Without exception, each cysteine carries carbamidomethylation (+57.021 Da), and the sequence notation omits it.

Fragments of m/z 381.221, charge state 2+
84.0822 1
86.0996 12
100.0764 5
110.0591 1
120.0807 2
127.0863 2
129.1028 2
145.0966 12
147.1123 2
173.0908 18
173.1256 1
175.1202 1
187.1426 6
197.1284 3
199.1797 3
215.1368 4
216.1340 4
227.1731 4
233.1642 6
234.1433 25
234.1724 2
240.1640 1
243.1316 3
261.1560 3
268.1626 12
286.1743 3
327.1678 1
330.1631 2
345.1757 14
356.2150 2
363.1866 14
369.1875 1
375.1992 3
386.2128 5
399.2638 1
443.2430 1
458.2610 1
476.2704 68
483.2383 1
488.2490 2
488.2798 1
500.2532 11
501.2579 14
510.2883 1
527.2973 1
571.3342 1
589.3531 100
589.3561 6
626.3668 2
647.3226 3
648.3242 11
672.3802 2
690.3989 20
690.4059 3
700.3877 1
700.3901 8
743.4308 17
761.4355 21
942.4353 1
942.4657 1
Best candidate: ATILESK 99%
PTMs: none
Molecular formula: C33H60N8O12
Explained intensity: 45%
Backbone bonds with an ion: 6 of 6
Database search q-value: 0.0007
Taxon: Helicobacter pylori
Residues the ladder does not order: none
Peak identities: y1-H2O = 129.1028; a2 = 145.0966; y1 = 147.1123; b2 = 173.0908; y2-H2O = 216.1340; y2 = 234.1433; b3-H2O = 268.1626; b3 = 286.1743; LES internal = 330.1631; y3-H2O = 345.1757; ILE internal = 356.2150; y3 = 363.1866; b4 = 399.2638; y4-H2O = 458.2610; y4 = 476.2704; b5-H2O = 510.2883; y5-H2O = 571.3342; y5 = 589.3561; y6-H2O = 672.3802; y6 = 690.4059; precursor = 761.4355

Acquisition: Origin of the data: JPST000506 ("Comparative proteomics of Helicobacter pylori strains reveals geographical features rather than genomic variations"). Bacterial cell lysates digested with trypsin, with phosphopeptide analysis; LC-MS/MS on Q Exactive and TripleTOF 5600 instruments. Sample details: organism: Helicobacter pylori. Enzymatic digestion was performed using trypsin.